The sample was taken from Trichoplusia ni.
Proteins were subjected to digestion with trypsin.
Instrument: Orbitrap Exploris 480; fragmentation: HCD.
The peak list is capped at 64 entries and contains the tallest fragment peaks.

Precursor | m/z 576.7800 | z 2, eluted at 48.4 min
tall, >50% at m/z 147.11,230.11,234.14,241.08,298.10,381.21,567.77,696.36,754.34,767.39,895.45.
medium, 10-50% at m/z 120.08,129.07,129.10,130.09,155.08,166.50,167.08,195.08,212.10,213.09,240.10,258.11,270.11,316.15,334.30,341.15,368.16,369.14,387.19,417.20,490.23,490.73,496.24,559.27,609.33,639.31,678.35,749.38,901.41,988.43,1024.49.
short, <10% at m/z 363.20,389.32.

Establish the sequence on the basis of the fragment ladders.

Neutral precursor mass: 1151.545 Da, from m/z 576.7800 at charge 2+.

Starting from water plus a proton (19.018), the y series reads from the C-terminus:
y1 147.11: +128.09 = K
y2 234.14: +87.03 = S
y3 381.21: +147.07 = F
y4 496.24: +115.03 = D
y5 609.33: +113.09 = L/I
y6 696.36: +87.03 = S
y7 767.39: +71.03 = A
y ion 895.45: +128.06 = a gap, perhaps Q, or A + G
y ion 1024.49: +129.04 = E
Going from the last y ion to the whole peptide (MH+): 128.06 = Q

These singly charged ions give only part of the sequence: QE[128.06 Da]ASLDFSK. L = Leu or Ile.

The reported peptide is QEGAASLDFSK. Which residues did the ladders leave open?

128.06: GA, 128.059 by calculation
Its calculated mass is 1151.546 Da, and the precursor gives 1151.545.

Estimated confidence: 0.99
Peak labels:
120.08 → immonium F
129.07 → internal GA
129.10 → y1-18
130.09 → y1-17
147.11 → y1
230.11 → a2
234.14 → y2
240.10 → b2-18
241.08 → b2-17
258.11 → b2
298.10 → b3-17
316.15 → internal SLD
363.20 → y3-18
368.16 → b4-18
369.14 → b4-17
381.21 → y3
387.19 → internal ASLD
496.24 → y4
567.77 → precursor-18(2+)
609.33 → y5
639.31 → b7-18
678.35 → y6-18
696.36 → y6
749.38 → y7-18
754.34 → b8-18
767.39 → y7
895.45 → y9
901.41 → b9-18
988.43 → b10-18
1024.49 → y10